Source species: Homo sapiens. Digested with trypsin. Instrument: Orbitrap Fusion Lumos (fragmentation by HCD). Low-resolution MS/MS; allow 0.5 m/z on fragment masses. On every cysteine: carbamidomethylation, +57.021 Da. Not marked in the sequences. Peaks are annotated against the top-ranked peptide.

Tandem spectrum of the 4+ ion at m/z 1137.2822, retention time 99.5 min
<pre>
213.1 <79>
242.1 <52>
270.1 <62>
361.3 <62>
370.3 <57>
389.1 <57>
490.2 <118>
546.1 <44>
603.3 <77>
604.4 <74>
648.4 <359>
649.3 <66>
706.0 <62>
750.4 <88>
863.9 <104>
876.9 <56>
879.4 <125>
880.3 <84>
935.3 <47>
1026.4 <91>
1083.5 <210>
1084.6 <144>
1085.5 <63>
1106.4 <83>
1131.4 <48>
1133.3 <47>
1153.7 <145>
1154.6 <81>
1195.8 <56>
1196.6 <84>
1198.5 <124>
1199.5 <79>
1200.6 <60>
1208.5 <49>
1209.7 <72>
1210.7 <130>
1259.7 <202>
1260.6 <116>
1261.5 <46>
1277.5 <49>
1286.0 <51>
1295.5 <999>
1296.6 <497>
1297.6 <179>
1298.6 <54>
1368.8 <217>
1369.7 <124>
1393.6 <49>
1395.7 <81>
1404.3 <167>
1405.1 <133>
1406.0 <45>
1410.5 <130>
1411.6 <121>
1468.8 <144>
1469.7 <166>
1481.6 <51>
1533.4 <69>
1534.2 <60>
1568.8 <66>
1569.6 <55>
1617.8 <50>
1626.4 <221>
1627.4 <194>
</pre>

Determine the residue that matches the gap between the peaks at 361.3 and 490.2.
With a residue mass of 129.0, glutamate (E) matches the gap of 128.9.

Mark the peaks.
361.3: y3, 370.3: b3, 490.2: y4, 603.3: y5, 648.4: y11++, 750.4: y6, 863.9: b22+++, 876.9: b14++, 879.4: y7, 880.3: y7 isotope, 1026.4: y8, 1083.5: y9, 1084.6: y9 isotope, 1106.4: b9, 1153.7: b19++, 1198.5: y10, 1199.5: y10 isotope, 1259.7: b21++, 1277.5: y11-H2O, 1286.0: b22-H2O++, 1295.5: y11, 1296.6: y11 isotope, 1368.8: b23++, 1404.3: b24++, 1410.5: y12, 1411.6: y12 isotope, 1468.8: b25++, 1481.6: y13, 1626.4: b28++

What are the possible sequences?
KLKPESMYETWEDDMDGIHIVAFAEEADPDGFEFLETLK
Reliability: secure